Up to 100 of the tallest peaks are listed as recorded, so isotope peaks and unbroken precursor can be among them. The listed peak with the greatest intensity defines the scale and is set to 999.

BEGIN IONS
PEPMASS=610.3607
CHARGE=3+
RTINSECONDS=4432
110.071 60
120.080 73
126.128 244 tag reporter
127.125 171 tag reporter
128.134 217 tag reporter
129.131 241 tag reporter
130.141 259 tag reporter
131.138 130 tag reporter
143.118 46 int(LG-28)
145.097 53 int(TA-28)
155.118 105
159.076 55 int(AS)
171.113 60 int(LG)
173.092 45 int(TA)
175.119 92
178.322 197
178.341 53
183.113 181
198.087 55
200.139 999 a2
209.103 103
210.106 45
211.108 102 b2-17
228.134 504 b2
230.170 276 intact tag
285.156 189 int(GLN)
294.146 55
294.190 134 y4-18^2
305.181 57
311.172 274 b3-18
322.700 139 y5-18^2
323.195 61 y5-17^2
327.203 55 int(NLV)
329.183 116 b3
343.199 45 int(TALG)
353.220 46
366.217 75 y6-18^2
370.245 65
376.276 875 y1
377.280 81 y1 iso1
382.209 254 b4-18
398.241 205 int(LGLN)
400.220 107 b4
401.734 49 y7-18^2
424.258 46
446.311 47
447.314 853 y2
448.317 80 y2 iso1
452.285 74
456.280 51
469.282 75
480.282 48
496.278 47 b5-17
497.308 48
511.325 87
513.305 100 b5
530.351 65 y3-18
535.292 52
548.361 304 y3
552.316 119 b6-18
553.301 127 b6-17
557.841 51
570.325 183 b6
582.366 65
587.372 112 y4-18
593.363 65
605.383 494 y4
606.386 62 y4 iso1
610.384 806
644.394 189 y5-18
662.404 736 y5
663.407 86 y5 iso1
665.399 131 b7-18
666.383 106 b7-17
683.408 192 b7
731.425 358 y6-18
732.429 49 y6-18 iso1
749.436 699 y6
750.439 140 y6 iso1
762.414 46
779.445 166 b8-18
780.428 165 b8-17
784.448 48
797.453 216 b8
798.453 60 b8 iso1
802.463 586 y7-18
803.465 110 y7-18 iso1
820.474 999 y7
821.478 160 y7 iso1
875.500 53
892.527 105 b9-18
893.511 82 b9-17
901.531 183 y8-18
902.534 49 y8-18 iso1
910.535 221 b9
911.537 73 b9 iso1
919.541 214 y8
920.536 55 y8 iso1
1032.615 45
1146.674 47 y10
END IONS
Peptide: NLTALGLNLVASGGTAK[TMT6plex]
Estimated confidence: firm
Molecular formula: C77[13C]4H142N21[15N]O25
Backbone bonds with an ion: 15 of 16
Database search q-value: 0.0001
Protein's organism: Homo sapiens
Order taken from the database: N1-L2

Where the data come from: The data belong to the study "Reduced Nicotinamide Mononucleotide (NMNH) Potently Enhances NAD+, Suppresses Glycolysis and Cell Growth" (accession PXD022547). Species sampled: Homo sapiens. Recorded for this sample: material: cultured cells. Proteins were proteolysed with trypsin. Measured on Orbitrap Fusion Lumos (HCD).